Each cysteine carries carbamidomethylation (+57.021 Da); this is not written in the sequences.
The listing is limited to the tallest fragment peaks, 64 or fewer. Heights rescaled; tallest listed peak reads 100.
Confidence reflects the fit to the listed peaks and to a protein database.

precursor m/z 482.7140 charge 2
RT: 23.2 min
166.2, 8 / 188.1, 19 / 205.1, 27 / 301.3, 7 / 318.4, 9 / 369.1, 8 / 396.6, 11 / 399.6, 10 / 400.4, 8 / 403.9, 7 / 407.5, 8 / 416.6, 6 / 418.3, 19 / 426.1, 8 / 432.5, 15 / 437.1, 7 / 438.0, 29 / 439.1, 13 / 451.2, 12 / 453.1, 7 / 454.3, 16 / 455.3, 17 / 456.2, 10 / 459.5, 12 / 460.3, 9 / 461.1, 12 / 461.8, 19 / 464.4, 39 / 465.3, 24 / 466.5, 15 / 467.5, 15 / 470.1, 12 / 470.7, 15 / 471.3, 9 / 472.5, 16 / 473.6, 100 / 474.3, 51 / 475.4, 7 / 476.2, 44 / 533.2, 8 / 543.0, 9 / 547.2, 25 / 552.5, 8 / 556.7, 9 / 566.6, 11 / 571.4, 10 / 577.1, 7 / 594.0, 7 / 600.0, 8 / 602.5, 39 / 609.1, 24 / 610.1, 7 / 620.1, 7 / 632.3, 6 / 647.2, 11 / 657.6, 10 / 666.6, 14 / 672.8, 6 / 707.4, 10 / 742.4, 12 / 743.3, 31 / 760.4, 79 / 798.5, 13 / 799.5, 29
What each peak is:
* 205.1 = y1
* 318.4 = y2
* 418.3 = b4
* 432.5 = y3
* 473.6 = p-H2O^2
* 533.2 = b5
* 547.2 = y4
* 647.2 = b6
* 707.4 = y5
* 742.4 = b7-H2O
* 743.3 = b7-NH3
* 760.4 = b7
Match: GTVCDNLW
Match confidence: 0.99
Modifications: only the fixed ones
Intensity explained: 32%
Bond coverage: 5 of 7
From protein: Galectin-3-binding protein (LGALS3BP, Q08380)
Observed mass: 963.413 Da

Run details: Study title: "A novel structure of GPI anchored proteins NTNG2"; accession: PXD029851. The sample derives from Homo sapiens. The protease here was chymotrypsin. Analysis was carried out on LTQ Orbitrap Velos. MS2 resolution: low (0.5 m/z tolerance).